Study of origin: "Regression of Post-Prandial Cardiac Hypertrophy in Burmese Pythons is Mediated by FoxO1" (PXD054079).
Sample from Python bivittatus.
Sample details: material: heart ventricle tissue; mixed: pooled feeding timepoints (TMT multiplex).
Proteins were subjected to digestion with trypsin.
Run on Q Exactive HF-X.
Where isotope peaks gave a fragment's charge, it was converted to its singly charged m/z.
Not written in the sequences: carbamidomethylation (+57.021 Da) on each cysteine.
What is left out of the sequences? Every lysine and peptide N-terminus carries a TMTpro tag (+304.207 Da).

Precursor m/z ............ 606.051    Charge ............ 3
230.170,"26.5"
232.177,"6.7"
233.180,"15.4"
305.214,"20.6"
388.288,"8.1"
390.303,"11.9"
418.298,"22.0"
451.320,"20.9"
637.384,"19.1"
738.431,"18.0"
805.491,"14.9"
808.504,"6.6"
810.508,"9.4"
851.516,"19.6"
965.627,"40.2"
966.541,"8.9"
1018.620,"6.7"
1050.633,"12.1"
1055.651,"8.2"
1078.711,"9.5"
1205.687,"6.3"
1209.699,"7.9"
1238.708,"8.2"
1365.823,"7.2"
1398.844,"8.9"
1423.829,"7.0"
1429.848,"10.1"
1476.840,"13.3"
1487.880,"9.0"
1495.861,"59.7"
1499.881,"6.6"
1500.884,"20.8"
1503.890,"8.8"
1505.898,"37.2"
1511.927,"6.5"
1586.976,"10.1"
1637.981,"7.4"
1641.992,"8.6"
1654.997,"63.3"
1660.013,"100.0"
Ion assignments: 451.320 y1; 637.384 y3; 738.431 y4; 851.516 y5; 966.541 y6; 1398.844 y7; 418.298 b1; 965.627 b3; 1078.711 b4; 1365.823 b7; 390.303 a1; 305.214 whole tag
Potential peptides: {"IKDLTGEK": "99%"}
Intensity explained: 29% | Neutral mass: 1815.131 Da